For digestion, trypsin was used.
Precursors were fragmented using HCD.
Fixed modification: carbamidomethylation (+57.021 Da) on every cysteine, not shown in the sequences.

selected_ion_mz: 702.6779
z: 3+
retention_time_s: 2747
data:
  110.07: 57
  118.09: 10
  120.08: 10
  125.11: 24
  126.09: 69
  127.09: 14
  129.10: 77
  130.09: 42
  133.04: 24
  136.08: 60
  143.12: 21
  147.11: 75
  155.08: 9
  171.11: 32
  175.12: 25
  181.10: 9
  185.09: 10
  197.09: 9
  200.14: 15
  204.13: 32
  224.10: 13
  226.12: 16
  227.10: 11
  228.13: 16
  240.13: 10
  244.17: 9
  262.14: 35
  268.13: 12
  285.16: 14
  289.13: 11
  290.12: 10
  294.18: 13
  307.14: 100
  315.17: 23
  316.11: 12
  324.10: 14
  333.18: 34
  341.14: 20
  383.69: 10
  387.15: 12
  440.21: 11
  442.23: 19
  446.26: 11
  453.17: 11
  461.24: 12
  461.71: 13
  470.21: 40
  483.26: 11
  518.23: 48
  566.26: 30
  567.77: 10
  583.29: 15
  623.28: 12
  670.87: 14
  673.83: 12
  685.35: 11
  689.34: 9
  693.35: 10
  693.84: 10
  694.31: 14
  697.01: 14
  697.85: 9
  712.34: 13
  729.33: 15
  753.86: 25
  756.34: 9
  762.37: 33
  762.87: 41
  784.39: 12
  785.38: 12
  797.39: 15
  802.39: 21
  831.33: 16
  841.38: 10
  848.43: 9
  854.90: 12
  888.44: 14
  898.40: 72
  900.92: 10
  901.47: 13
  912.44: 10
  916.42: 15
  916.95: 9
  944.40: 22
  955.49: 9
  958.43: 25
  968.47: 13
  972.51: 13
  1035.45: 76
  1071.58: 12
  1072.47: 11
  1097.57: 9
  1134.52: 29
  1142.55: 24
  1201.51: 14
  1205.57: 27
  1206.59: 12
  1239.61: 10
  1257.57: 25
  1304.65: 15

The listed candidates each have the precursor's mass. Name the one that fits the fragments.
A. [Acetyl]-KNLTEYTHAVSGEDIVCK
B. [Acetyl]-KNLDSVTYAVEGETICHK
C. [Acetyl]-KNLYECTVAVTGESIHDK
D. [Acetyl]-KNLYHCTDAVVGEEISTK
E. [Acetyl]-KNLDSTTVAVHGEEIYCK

[Acetyl]-KNLDSTTVAVHGEEIYCK, labeled E. Match counts for b and y ions: 6 for A, 7 for B, 7 for C, 5 for D and 25 for E.

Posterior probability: 0.99
Interpreted peaks:
110.07  H immonium
129.10  y1-H2O
130.09  y1-NH3
133.04  C(cam) immonium
136.08  Y immonium
143.12  a1
147.11  y1
171.11  b1
200.14  internal-NL-CO
228.13  internal-NL
268.13  b2-NH3
285.16  b2
289.13  y2-H2O
290.12  y2-NH3
307.14  y2
316.11  internal-GEE
324.10  internal-YC
442.23  b8-H2O 2+
453.17  y3-NH3
470.21  y3
518.23  y8 2+
566.26  y4-NH3
567.77  y9 2+
583.29  y4
689.34  b13-NH3 2+
694.31  y5-H2O
697.01  precursor-NH3 3+
697.85  b13 2+
712.34  y5
753.86  y13 2+
762.37  b14 2+
762.87  b14 2+ iso1
784.39  b7-H2O
785.38  b7-NH3
797.39  y14 2+
802.39  b7
841.38  y6
854.90  y15 2+
898.40  y7
901.47  b8
955.49  b9-NH3
968.47  y17 2+
972.51  b9
1035.45  y8
1071.58  b10
1134.52  y9
1205.57  y10
1304.65  y11